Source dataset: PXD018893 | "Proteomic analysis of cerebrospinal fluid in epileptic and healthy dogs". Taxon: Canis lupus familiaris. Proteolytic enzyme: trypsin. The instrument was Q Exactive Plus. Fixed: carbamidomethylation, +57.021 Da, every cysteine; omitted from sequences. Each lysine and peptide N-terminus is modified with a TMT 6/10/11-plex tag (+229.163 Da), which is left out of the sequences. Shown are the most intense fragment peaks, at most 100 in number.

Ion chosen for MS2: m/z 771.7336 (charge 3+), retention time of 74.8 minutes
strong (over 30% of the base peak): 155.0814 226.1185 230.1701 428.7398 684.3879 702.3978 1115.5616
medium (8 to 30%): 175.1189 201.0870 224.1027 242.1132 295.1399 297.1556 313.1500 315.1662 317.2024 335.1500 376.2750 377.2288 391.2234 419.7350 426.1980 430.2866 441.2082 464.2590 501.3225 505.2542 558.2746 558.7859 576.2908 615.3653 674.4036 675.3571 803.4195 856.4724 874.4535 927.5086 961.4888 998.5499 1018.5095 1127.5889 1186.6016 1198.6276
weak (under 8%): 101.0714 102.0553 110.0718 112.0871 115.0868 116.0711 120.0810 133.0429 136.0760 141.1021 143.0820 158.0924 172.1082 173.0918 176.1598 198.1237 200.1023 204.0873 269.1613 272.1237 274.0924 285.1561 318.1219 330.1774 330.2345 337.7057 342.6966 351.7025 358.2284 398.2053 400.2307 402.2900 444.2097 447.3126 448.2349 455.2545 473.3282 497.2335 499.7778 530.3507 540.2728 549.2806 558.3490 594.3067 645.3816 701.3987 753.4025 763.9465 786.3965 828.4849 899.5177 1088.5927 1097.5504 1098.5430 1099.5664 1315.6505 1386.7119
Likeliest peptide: SLAGGSPGAAEAPGSAQVAGLCR
Confidence: 0.99
Mods: only the fixed ones
Theoretical neutral mass: 2312.1746 Da
Bonds covered: 21 of 22
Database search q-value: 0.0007
Taxon: Canis lupus
Peptide ends: one end was not made by the enzyme
Residues the ladder does not order: P7-G8
Identified fragments:
* 1115.5616 = y11
* 702.3978 = b6
* 155.0814 = PG internal
* 230.1701 = whole tag
* 226.1185 = PGA internal
* 684.3879 = b6-H2O
* 576.2908 = y5
* 615.3653 = b5
* 175.1189 = y1
* 856.4724 = b8
* 201.0870 = AE internal
* 927.5086 = b9
* 1018.5095 = y10
* 501.3225 = b3
* 505.2542 = y4
* 674.4036 = a6
* 1127.5889 = b11
* 242.1132 = GSP internal
* 1198.6276 = b12
* 675.3571 = y6
* 426.1980 = PGAAE internal
* 441.2082 = PGSAQ internal
* 297.1556 = PGAA internal
* 1186.6016 = y12
* 430.2866 = b2
* 998.5499 = b10
* 803.4195 = y7
* 313.1500 = SPGA internal
* 874.4535 = y8
* 224.1027 = GSP-H2O internal
* 317.2024 = b1
* 335.1500 = y2
* 961.4888 = y9
* 173.0918 = AE-CO internal
* 558.3490 = b4
* 1315.6505 = y13
* 272.1237 = AAE internal
* 133.0429 = C(cam) immonium
* 102.0553 = E immonium
* 473.3282 = a3
* 318.1219 = y2-NH3
* 899.5177 = a9
* 1098.5430 = y11-NH3
* 101.0714 = Q immonium
* 115.0868 = AA-CO internal
* 172.1082 = AQ-CO internal
* 143.0820 = AA internal
* 200.1023 = AQ internal
* 402.2900 = a2
* 497.2335 = PGAAEA internal
* 158.0924 = y1-NH3
* 448.2349 = y3
* 1097.5504 = y11-H2O
* 530.3507 = a4
* 786.3965 = y7-NH3
* 112.0871 = R-NH3 immonium
* 549.2806 = y11-H2O 2+